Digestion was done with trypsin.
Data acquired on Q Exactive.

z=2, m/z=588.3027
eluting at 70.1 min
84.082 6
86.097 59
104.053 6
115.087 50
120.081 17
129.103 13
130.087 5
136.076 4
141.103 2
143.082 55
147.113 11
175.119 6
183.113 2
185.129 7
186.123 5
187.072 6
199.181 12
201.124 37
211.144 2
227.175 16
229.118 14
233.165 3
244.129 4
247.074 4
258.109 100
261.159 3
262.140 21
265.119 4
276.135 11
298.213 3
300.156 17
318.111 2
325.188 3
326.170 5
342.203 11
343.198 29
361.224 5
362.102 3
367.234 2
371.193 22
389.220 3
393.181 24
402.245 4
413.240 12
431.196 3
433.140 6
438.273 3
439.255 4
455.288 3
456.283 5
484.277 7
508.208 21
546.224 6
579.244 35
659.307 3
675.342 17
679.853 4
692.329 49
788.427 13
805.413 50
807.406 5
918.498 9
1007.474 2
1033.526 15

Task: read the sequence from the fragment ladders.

The precursor m/z of 588.3027 at charge 2+ translates to a neutral mass of 1174.591 Da.

Here is the y series, read from the C-terminus and starting from water plus a proton (19.018):
y1 147.113: +128.095 = K
y2 262.140: +115.027 = D
y3 393.181: +131.041 = M
y4 508.208: +115.027 = D
y5 579.244: +71.036 = A
y6 692.329: +113.085 = L/I
y7 805.413: +113.084 = L/I
y8 918.498: +113.085 = L/I
y9 1033.526: +115.028 = D
Last y ion to MH+: 142.07 = tentatively A + A

b series, read from the N-terminus, starting from a proton (1.007):
b2 143.082: +142.075 = tentatively A + A
b3 258.109: +115.027 = D
b4 371.193: +113.084 = L/I
b5 484.277: +113.084 = L/I

These singly charged ions give only part of the sequence: <142.075>DLLLADMDK. Leu and Ile weigh the same, so both are written L.

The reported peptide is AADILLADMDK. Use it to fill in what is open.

Gap 142.075 -> AA (142.074)
The whole peptide comes to 1174.590 Da, against 1174.591 measured.

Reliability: near certain
Marked peaks:
84.082,immonium K-NH3
86.097,immonium L/I
104.053,immonium M
115.087,a_2
129.103,y_1-H2O
130.087,y_1-NH3
143.082,b_2
147.113,y_1
185.129,int(LA)
187.072,int(AD)
199.181,int(IL-CO)
201.124,int(DI-CO)
227.175,int(IL)
229.118,int(DI)
244.129,y_2-H2O
247.074,int(DM)
258.109,b_3
262.140,y_2
298.213,int(LLA)
300.156,int(ADI)
318.111,int(ADM)
342.203,int(DIL)
343.198,a_4
362.102,int(DMD)
371.193,b_4
393.181,y_3
413.240,int(ADIL)
431.196,int(LADM)
433.140,int(ADMD)
455.288,int(DILL)
456.283,a_5
484.277,b_5
508.208,y_4
579.244,y_5
692.329,y_6
805.413,y_7
918.498,y_8
1033.526,y_9
Further peaks fit a co-eluting peptide: AGFLLGTDAVGR, charge 2, m/z 588.82; its peaks: y_1 175.119, b_3 276.135, b_4 389.220, y_4 402.245, y_7 675.342, y_8 788.427